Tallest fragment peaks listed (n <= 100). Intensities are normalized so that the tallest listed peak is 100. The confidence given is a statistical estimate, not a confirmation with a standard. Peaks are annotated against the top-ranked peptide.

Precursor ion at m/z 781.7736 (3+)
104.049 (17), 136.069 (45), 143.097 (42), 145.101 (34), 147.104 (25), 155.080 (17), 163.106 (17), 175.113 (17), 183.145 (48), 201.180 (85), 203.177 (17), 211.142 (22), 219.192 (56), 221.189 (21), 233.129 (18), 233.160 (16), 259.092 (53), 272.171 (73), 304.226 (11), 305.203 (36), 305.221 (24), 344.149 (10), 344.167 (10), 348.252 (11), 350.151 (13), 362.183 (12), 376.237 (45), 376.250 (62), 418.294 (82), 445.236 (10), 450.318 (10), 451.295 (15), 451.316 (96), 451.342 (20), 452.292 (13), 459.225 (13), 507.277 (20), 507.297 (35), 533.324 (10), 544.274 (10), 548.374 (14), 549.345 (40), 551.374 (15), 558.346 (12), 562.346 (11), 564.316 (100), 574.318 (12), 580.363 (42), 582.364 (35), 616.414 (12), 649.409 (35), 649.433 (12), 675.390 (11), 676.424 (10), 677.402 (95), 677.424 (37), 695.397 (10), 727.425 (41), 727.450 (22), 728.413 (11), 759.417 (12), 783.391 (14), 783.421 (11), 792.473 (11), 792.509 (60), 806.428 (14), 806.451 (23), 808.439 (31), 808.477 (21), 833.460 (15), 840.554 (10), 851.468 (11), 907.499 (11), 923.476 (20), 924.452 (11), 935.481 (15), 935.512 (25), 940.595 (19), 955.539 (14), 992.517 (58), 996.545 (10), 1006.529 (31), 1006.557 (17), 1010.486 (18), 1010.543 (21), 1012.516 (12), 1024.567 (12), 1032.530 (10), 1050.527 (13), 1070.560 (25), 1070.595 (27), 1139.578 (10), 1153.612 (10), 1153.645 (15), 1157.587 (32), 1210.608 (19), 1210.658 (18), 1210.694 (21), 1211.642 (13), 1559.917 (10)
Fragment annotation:
y1: 451.316
y2: 582.364
y4: 792.509
b1: 418.294
b2: 549.345
b3: 677.402
b4: 806.428
b5: 935.481
b6: 1006.529
b8: 1210.608
a3: 649.409
Match: (itraq8)-LMQEEAFGPIMPIMK(itraq8) (99%)
Modifications: an iTRAQ 8-plex tag on the N-terminus and an iTRAQ 8-plex tag on K15
Molecular formula: C92[13C]14H175N23[15N]2O27S3
Calculated monoisotopic mass: 2342.2662 Da
Intensity explained: 21%
Bonds covered: 10 of 14
Observed mass: 2342.299 Da
Residues whose order the peaks leave open: F7-G8, P9-M11, P12-I13

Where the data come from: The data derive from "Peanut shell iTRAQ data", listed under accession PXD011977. Taxon: Arachis hypogaea. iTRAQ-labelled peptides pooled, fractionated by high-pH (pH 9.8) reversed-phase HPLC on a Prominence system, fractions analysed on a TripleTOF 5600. Sample conditions: run type: fraction series; material: shell; extract: high-pH reversed-phase peptide fraction; itraq channels: mixed treatment conditions. enzyme=trypsin. Instrument of acquisition: TripleTOF 5600.